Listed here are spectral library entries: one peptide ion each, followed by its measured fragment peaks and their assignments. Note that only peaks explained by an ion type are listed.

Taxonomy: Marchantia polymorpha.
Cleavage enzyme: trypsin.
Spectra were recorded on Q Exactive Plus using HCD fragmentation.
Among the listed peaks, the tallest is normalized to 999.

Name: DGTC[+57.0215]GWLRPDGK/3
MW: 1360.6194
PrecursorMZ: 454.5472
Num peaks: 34
129.102 450 y1-H2O
130.086 244 y1-NH3
133.043 242 C(cam) immonium
145.060 302 a2
147.112 374 y1
159.091 194 W immonium
173.055 179 b2
186.123 156 y2-H2O
187.107 103 y2-NH3
204.134 999 y2
216.113 97 int GW-CO
218.058 116 int C[+57.0215]G
244.108 105 int GW
246.108 81 a3
256.092 86 b3-H2O
262.085 76 int TC[+57.0215]
274.102 86 b3
343.202 81 y6(2+)
369.188 68 int RPD
404.138 96 int C[+57.0215]GW
416.212 142 y4
436.242 113 y7(2+)
448.544 82 precursor-H2O(3+)
464.752 584 y8(2+)
482.268 108 int LRPD
513.233 75 b9-H2O(2+)
535.762 77 y9-H2O(2+)
536.257 91 y9-NH3(2+)
544.768 675 y9(2+)
572.313 190 y5
595.293 100 y10(2+)
685.399 310 y6
871.479 110 y7
928.500 251 y8
Chance of being right: 99%

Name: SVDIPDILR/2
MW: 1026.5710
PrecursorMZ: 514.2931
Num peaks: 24
159.112 999 a2
175.118 102 y1
187.107 382 b2
201.123 161 int DI-CO
213.086 38 int PD
215.102 20 int VD
227.175 11 int IL
229.117 22 int DI
271.175 19 y2-NH3
284.123 20 b3-H2O
288.202 14 y2
302.133 684 b3
307.186 75 y5(2+)
326.170 43 int DIP
387.222 55 a4
401.286 201 y3
415.220 15 b4
439.254 15 int IPDI
516.314 42 y4
596.337 51 y5-NH3
613.364 992 y5
726.448 223 y6
824.443 16 y7-NH3
841.474 687 y7
Chance of being right: 99%

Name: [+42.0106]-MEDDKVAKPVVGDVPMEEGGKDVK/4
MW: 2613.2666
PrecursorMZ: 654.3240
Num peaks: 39
102.055 423 E immonium
104.053 212 M immonium
129.102 839 y1-H2O
130.086 122 y1-NH3
143.117 157 int VA-CO
146.063 431 a1
147.112 380 y1
169.133 320 int PV-CO
171.112 110 int VA
174.058 333 b1
197.128 264 int PV
201.105 101 int PM-CO
228.169 84 y2-H2O
229.099 100 int PM
246.180 999 y2
272.123 178 int VGD
303.101 96 b2
343.196 150 y3-H2O
360.104 99 int EDD
468.243 129 int PVVGD
545.264 658 y10(2+)
552.612 120 y16(3+)
567.309 113 int PVVGDV
594.800 120 y11(2+)
603.345 328 y6
680.821 151 y13(2+)
713.844 455 b13(2+)
730.355 163 y14(2+)
732.390 277 y7
760.315 197 b6
763.378 373 b14(2+)
790.368 244 b22(3+)
828.415 166 y16(2+)
831.354 221 b7
843.417 96 y8-H2O
861.429 284 y8
959.448 102 b8
992.465 163 y9
1089.520 427 y10
Chance of being right: 99%

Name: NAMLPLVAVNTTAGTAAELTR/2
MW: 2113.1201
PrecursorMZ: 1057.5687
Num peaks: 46
104.053 494 M immonium
158.092 60 a2
175.118 57 y1
183.149 73 int LP-CO
186.087 198 b2
211.144 172 int LP
217.136 37 int ML-CO
245.132 33 int ML
276.166 39 y2
289.132 321 a3
300.099 35 b3-NH3
310.212 152 int PLV
317.127 999 b3
324.228 32 int LPL
381.249 165 int PLVA
389.250 70 y3
402.218 39 a4
430.211 269 b4
480.317 90 int PLVAV
518.294 45 y4
527.263 55 b5
589.329 44 y5
640.346 44 b6
660.368 56 y6
722.390 52 b7-NH3
739.415 79 b7
761.415 36 y7
810.453 62 b8
818.435 162 y8
833.959 37 y17-H2O(2+)
834.456 85 y17-NH3(2+)
842.964 215 y17(2+)
889.474 121 y9
899.510 50 y18(2+)
909.518 35 b9
990.520 135 y10
1091.566 143 y11
1188.587 36 y12-NH3
1205.609 408 y12
1304.678 298 y13
1375.715 581 y14
1474.781 161 y15
1587.863 47 y16
1667.905 51 y17-NH3
1684.921 854 y17
1798.003 44 y18
Chance of being right: 99%

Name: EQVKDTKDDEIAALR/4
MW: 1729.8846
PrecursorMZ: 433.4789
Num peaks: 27
102.055 141 a1
115.086 77 int AA-CO
143.081 69 int AA
157.133 86 int IA-CO
158.091 74 y1-NH3
175.119 400 y1
185.128 53 int IA
215.642 37 y4(2+)
228.171 41 int VK
231.061 59 int DD
240.097 246 b2-H2O
241.080 35 b2-NH3
258.107 104 b2
271.176 87 y2-NH3
288.203 270 y2
339.166 79 b3-H2O
359.239 686 y3
413.248 47 y4-NH3
430.276 999 y4
463.732 72 b8-H2O(2+)
488.199 42 int KDDE
521.245 146 b9-H2O(2+)
530.249 68 b9(2+)
582.283 80 b5-H2O
585.766 131 b10-H2O(2+)
594.773 65 b10(2+)
683.332 52 b6-H2O
Chance of being right: 99%